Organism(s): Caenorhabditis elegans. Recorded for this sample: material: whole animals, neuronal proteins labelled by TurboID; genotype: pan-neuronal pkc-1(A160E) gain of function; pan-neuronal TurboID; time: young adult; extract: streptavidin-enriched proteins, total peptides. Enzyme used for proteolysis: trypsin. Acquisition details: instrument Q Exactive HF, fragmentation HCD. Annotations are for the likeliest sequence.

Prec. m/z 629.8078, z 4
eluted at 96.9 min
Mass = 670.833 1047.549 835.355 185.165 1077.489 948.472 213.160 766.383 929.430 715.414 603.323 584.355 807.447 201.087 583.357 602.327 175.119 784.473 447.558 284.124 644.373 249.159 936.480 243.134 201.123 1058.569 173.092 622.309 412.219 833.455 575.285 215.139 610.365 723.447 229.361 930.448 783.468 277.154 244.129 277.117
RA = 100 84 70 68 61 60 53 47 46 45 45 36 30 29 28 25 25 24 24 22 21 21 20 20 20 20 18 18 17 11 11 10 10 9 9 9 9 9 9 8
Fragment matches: y12++ 670.833 | b7 835.355 | b9 1077.489 | y7 766.383 | y6 603.323 | y1 175.119 | y12+++ 447.558 | internal PAD 284.124 | y11++ 622.309 | internal PADK 412.219 | internal PADKY 575.285
Candidate sequences: {"ERDTFGELEVPADKYYGAQTAR": 0.90}
Theoretical neutral mass: 2515.1979 Da
Mass error: +1.7 ppm
Matched intensity: 37%
Cleavages seen: 7 of 21
Source protein: Probable fumarate hydratase, mitochondrial (fum-1, O17214)
Protein's organism: Caenorhabditis elegans
Neutral mass: 2515.202 Da
Residues the ladder does not order: E1-E7, L8-E9, A12-Y15, G17-A21